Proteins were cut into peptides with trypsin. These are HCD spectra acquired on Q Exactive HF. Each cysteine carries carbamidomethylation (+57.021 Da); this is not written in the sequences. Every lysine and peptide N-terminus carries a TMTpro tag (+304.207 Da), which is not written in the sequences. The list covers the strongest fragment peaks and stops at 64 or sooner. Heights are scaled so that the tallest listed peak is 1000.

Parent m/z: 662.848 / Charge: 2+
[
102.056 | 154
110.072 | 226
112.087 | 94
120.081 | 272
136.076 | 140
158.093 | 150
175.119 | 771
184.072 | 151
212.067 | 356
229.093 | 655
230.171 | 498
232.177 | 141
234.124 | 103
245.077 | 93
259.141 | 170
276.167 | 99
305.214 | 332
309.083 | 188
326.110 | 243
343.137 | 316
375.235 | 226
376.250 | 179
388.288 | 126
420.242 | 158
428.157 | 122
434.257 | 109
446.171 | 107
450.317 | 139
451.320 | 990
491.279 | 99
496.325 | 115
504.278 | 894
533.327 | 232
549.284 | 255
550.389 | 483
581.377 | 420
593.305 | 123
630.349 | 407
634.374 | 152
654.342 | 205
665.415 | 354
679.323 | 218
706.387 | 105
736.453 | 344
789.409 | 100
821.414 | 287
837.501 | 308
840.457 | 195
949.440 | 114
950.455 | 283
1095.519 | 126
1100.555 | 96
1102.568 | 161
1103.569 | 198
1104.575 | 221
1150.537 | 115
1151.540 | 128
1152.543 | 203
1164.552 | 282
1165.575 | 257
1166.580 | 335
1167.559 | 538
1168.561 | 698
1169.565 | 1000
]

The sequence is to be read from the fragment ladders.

The precursor's neutral mass is 1323.681 Da, given m/z 662.848 and charge 2+.

From a start of water plus a proton (19.018), the y ions read from the C-terminal end:
y1 175.119: +156.101 = R
y2 276.167: +101.048 = T
y3 375.235: +99.068 = V
y4 504.278: +129.043 = E
y? 789.409: +285.131 = maybe E + R, or V + W; order not shown
y? 949.440: +160.031 = C(+57.02)
From the final y ion to the whole peptide (MH+): 375.25 = A with the terminal +304.21

Starting from a proton (1.007), the b series reads from the N-terminus:
b1 376.250: +375.243 = A with the terminal +304.21
b3 593.305: +217.055 = maybe C(+57.02) + G; order not shown
b4 706.387: +113.082 = L/I
b5 821.414: +115.027 = D
b6 950.455: +129.041 = E
How far from the last b ion to MH+ minus water? 356.22 = a stretch of undetermined residues

Between the cleavages of b 593.305 and y 789.409, by the precursor mass: 57.02 = G

It matches ACGLDEVTR, which is 1323.678 Da by calculation. Note that the steps do not separate L from I.

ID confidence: confident
Ion assignments: imm. E = 102.056; imm. R-NH3 = 112.087; y1-NH3 = 158.093; y1 = 175.119; y2-NH3 = 259.141; y2 = 276.167; tag ion = 305.214; y3 = 375.235; b1 = 376.250; int(CGLD) = 446.171; y4 = 504.278; b3 = 593.305; b4 = 706.387; y7 = 789.409; b5 = 821.414; y8 = 949.440; b6 = 950.455